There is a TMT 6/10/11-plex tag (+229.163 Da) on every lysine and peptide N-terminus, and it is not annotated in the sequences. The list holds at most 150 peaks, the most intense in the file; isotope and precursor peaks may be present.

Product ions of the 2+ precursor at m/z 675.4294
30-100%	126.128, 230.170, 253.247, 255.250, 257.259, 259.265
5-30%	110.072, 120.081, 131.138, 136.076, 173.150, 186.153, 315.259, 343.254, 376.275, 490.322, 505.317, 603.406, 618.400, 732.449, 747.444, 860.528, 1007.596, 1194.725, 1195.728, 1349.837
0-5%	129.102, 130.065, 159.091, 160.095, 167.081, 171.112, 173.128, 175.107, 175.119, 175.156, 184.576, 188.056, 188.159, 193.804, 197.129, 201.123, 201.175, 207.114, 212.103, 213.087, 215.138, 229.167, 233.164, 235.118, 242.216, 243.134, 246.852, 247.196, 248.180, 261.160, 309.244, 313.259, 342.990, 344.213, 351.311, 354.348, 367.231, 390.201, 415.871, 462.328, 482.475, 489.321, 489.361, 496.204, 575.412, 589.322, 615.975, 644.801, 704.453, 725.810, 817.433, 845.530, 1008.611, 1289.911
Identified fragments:
mz,ion
376.275,y1
505.317,y2
618.400,y3
747.444,y4
860.528,y5
1007.596,y6
343.254,b1
490.322,b2
603.406,b3
732.449,b4
845.530,b5
315.259,a1
462.328,a2
575.412,a3
704.453,a4
1349.837,prec
390.201,internal-FLE
120.081,immonium F
230.170,intact tag
126.128,reporter ion
131.138,reporter ion
Candidate peptides:
1. LFLEIEK: secure
Mods: only the fixed ones
Formula: C59[13C]8H110N10[15N]2O16
Calculated mass: 1348.8372 Da
Mass error: +5.2 ppm
Matched intensity: 48%
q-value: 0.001
Protein: ubiquitinyl hydrolase 1 (KIW84_061340, A0A9D4W417)

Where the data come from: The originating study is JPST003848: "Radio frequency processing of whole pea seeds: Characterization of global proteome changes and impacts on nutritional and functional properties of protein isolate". Taxon: Lathyrus oleraceus subsp. oleraceus. Sample details: material: seed protein isolate. Proteins were digested with trypsin. The peptides were measured on Q Exactive.